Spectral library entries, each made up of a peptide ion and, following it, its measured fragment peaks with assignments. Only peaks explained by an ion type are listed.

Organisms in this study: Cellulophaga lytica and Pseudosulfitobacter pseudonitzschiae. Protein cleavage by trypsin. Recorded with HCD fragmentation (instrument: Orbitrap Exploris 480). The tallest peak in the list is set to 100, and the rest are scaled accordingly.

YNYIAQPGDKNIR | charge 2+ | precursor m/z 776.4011
```
	[101.071, 1] imm. Q
	[136.076, 14] imm. Y
	[175.119, 3] y1
	[200.103, 2] int. AQ
	[249.159, 5] int. YI-28
	[250.119, 4] a2
	[261.087, 3] b2-17
	[277.155, 3] int. YI
	[278.113, 49] b2
	[348.192, 2] int. YIA
	[391.199, 5] int. NYI
	[400.225, 4] y7^2+
	[413.182, 3] a3
	[424.151, 1] b3-17
	[441.177, 46] b3
	[455.249, 2] y8-18^2+
	[455.743, 4] y8-17^2+
	[462.235, 4] int. NYIA
	[476.251, 1] int. YIAQ
	[499.772, 4] y9^2+
	[526.266, 4] a4
	[530.341, 14] y4
	[537.233, 2] b4-17
	[554.260, 7] b4
	[556.317, 6] y10^2+
	[597.304, 2] a5
	[608.271, 2] b5-17
	[625.301, 6] b5
	[637.846, 11] y11^2+
	[645.374, 1] y5
	[694.868, 5] y12^2+
	[702.389, 4] y6
	[736.330, 2] b6-17
	[753.357, 4] b6
	[767.398, 2] prec-18^2+
	[767.888, 4] prec-17^2+
	[782.416, 4] y7-17
	[799.443, 100] y7
	[909.491, 3] y8-18
	[910.475, 6] y8-17
	[927.501, 26] y8
	[981.510, 5] y9-17
	[998.538, 68] y9
	[1111.623, 20] y10
	[1274.684, 9] y11
```
Confidence: almost certain